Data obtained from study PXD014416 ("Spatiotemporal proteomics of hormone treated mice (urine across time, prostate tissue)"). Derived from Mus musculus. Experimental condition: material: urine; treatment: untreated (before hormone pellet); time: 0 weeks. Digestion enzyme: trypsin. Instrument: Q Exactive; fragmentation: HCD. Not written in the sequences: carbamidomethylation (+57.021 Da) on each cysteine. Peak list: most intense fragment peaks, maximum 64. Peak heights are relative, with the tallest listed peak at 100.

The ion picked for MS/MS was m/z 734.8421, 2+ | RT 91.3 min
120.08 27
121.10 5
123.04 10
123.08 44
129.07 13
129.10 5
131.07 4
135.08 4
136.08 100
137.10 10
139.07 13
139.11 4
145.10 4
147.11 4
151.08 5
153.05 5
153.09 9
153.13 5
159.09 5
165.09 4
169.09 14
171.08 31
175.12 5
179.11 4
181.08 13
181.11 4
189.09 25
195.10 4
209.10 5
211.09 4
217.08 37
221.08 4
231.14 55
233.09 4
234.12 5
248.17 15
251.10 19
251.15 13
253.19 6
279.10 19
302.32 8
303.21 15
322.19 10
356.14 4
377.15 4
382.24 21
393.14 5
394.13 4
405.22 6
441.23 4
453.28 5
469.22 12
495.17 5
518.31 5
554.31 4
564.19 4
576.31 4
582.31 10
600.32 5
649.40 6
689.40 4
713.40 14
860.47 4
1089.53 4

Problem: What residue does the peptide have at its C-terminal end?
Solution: Leucine or isoleucine [L/I].

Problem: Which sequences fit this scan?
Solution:
  TDYDNFLM(ox)AHLI, secure, 99%

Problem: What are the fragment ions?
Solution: 120.08 [imm. F], 136.08 [imm. Y], 189.09 [a2], 217.08 [b2], 322.19 [int(AHL)], 356.14 [int(M(ox)AH)], 377.15 [int(DNF)], 382.24 [y3], 393.14 [int(YDN)], 453.28 [y4], 469.22 [int(LM(ox)AH)], 495.17 [b4], 600.32 [y5], 649.40 [y6-64], 713.40 [y6], 860.47 [y7], 1089.53 [y9]